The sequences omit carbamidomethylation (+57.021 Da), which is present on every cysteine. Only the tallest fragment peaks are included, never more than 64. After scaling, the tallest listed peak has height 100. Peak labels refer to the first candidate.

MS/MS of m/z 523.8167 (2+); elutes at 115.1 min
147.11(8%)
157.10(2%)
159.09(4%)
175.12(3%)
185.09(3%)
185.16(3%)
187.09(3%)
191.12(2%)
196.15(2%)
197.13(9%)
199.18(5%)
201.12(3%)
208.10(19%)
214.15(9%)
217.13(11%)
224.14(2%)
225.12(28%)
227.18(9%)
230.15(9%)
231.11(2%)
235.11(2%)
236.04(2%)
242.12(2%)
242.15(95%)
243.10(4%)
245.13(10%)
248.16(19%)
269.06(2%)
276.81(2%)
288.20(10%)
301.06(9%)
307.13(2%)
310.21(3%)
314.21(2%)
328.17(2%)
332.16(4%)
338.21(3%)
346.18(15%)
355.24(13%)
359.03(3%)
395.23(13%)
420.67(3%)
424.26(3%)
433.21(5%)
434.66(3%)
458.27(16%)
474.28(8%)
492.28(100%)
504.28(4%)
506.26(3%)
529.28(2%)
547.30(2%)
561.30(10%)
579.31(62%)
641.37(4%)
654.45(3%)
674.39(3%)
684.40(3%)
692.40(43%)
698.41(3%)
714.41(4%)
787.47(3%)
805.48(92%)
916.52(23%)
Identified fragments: 147.11 y1 +K; 248.16 y2 +T; 395.23 y3 +F; 492.28 y4 +P; 579.31 y5 +S; 692.40 y6 +L; 805.48 y7 +L; 242.15 b2 +LQ; 355.24 b3 +L; 230.15 y2-18; 474.28 y4-18; 561.30 y5-18; 674.39 y6-18; 787.47 y7-18; 916.52 y8-17; 458.27 y8-18^2; 224.14 b2-18; 225.12 b2-17; 338.21 b3-17; 214.15 a2; 157.10 internal-SP-28; 185.09 internal-SP; 199.18 internal-LL-28; 201.12 internal-LS; 217.13 internal-PF-28; 227.18 internal-LL; 245.13 internal-PF; 314.21 internal-LLS; 328.17 internal-PFT-18; 332.16 internal-SPF; 346.18 internal-PFT; 433.21 internal-SPFT
Putative peptide: LQLLSPFTK, secure, 99%
Mods: none
Mass error: +1.6 ppm
Explained intensity: 84%
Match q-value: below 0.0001
Observed mass: 1045.619 Da
Order taken from the database: L1-Q2

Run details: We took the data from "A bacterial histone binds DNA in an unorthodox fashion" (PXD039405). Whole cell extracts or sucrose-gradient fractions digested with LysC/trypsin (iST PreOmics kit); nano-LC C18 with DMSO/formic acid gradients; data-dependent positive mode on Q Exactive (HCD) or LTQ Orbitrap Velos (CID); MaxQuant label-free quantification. The sample: organism: Bdellovibrio bacteriovorus; material: cells; extract: whole cell extract; method: Q Exactive, HCD, 120 min gradient. Digestion of the proteins employed trypsin. Frag. method: HCD.